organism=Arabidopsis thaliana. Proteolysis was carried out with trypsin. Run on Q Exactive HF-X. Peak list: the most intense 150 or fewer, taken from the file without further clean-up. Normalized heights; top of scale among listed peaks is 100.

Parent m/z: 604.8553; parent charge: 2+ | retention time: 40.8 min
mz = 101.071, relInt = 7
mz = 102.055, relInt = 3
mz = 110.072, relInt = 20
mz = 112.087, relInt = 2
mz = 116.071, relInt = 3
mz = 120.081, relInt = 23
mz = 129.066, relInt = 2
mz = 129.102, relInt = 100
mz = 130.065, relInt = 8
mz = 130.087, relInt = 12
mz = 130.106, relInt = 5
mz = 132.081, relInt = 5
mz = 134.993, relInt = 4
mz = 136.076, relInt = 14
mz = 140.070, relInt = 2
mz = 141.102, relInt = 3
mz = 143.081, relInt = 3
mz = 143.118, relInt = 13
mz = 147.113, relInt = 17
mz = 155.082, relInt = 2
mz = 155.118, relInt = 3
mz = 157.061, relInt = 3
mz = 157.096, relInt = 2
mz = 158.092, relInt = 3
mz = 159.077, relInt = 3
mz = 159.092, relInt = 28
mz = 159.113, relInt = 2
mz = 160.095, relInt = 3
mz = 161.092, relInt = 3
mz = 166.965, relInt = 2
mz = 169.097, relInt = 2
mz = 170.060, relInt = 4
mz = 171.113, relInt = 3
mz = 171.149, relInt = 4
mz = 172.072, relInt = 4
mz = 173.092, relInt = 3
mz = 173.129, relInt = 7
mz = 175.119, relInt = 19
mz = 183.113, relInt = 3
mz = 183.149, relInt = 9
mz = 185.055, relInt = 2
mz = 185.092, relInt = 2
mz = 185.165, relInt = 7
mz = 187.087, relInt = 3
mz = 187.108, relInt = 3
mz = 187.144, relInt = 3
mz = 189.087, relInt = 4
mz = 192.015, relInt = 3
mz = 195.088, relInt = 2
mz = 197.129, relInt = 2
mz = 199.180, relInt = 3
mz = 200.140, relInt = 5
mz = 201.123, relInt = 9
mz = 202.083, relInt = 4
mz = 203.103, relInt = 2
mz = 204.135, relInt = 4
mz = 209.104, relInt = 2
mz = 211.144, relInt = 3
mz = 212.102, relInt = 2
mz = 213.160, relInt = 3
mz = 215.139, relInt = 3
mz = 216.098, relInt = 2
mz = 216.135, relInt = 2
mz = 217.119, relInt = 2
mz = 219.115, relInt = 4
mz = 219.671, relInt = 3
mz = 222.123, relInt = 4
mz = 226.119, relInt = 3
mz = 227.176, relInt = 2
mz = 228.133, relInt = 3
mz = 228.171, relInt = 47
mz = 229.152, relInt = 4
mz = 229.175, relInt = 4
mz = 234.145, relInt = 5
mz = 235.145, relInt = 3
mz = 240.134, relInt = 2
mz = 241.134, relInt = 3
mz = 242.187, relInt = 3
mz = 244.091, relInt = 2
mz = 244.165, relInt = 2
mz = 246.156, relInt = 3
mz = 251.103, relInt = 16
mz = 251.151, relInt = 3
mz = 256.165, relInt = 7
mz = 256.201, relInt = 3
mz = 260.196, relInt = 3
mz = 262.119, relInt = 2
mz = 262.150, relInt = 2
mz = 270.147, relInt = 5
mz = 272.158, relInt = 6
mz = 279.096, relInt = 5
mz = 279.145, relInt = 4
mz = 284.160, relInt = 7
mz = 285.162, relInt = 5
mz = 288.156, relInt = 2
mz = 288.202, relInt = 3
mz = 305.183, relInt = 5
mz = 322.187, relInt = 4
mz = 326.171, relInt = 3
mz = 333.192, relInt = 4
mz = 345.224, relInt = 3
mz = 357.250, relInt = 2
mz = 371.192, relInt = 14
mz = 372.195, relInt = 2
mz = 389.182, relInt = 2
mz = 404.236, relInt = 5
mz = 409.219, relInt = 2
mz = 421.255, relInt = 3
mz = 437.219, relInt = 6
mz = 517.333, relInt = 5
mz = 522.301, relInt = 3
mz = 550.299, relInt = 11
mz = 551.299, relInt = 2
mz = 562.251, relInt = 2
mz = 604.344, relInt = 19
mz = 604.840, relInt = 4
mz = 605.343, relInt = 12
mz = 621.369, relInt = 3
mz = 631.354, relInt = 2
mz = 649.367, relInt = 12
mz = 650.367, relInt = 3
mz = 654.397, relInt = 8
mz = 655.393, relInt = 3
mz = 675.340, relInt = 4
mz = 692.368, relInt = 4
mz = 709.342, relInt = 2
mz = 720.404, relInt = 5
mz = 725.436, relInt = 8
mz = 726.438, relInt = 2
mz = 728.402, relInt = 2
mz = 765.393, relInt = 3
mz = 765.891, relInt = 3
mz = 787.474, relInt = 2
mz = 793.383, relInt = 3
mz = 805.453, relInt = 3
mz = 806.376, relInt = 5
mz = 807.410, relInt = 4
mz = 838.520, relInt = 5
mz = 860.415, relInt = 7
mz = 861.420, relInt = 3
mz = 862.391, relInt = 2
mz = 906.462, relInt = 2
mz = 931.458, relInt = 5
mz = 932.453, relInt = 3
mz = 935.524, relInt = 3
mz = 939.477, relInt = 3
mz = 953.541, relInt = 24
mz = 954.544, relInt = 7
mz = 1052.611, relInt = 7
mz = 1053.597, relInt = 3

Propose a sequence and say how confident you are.
[Carbamidomethyl]-VVDLAHLVASK
Confidence in the match: 90%

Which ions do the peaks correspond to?
110.072 immonium H, 129.102 a1, 130.087 y1-NH3, 130.106 a1+i, 143.118 int VA-CO, 147.113 y1, 157.096 b1, 159.077 int AS, 171.113 int VA, 185.165 int LV-CO, 209.104 int AH, 213.160 int LV, 216.135 y2-H2O, 217.119 y2-NH3, 228.171 a2, 229.175 a2+i, 234.145 y2, 251.151 int HL, 256.165 b2, 288.156 y3-NH3, 305.183 y3, 322.187 int LAH, 371.192 b3, 372.195 b3+i, 421.255 int AHLV, 517.333 y5, 654.397 y6, 692.368 b6, 725.436 y7, 726.438 y7+i, 805.453 b7, 838.520 y8, 935.524 y9-H2O, 953.541 y9, 954.544 y9+i, 1052.611 y10

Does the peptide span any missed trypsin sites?
Zero missed sites.

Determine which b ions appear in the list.
b1, b2, b3, b6 and b7.

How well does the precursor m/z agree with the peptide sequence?
Compared with the calculated m/z (604.8535), the error amounts to +3.0 ppm.

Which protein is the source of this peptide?
Glyceraldehyde-3-phosphate dehydrogenase GAPB, chloroplastic (GAPB, P25857), residues 407 to 417; number of other genes with the same peptide: 2.